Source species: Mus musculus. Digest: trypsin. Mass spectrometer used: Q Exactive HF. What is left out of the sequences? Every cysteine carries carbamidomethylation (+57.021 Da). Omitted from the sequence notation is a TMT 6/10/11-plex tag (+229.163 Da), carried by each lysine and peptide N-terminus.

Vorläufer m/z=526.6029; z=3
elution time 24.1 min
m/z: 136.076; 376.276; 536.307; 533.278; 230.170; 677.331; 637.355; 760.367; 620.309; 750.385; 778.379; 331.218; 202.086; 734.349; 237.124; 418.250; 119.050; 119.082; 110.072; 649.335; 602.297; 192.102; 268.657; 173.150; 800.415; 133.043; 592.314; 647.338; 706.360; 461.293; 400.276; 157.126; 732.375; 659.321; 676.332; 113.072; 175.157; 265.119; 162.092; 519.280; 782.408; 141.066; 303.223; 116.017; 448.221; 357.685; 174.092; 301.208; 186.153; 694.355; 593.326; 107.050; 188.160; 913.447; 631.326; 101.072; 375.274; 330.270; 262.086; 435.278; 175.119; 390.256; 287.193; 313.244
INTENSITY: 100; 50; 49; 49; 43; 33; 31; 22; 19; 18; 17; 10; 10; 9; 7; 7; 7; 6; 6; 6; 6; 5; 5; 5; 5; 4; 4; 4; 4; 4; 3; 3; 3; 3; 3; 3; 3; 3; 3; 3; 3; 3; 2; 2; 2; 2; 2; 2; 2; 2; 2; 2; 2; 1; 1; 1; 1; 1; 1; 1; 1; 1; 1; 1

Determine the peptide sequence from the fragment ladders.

The precursor at m/z 526.6029 with charge 3+ has a neutral mass of 1576.787 Da.

y ladder, read from the C-terminal end, beginning with water plus a proton (19.018):
y1 376.276: +357.258 = K(+229.16)
y2 536.307: +160.031 = C(+57.02)
y3 637.355: +101.048 = T
y4 800.415: +163.060 = Y
MH+ - last y ion: 777.38 = residues left unassigned

b series (read from the N-terminus; start 1.007, a proton):
b1 331.218: +330.211 = T with the terminal +229.16
b2 418.250: +87.032 = S
b3 533.278: +115.028 = D
b4 620.309: +87.031 = S
b5 677.331: +57.022 = G
b6 778.379: +101.048 = T

The peptide TSDSGTYTCK is the match, with a theoretical mass of 1576.781 Da.

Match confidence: 99%
Peak identities: 136.076 is Y immonium, 376.276 is y1, 536.307 is y2, 533.278 is b3, 230.170 is cleaved tag, 677.331 is b5, 637.355 is y3, 760.367 is b6-H2O, 620.309 is b4, 750.385 is a6, 778.379 is b6, 331.218 is b1, 237.124 is int TY-CO, 418.250 is b2, 649.335 is a5, 602.297 is b4-H2O, 268.657 is y2 2+, 800.415 is y4, 133.043 is C(cam) immonium, 592.314 is a4, 659.321 is b5-H2O, 265.119 is int TY, 519.280 is y2-NH3, 782.408 is y4-H2O, 303.223 is a1, 262.086 is int TC, 390.256 is a2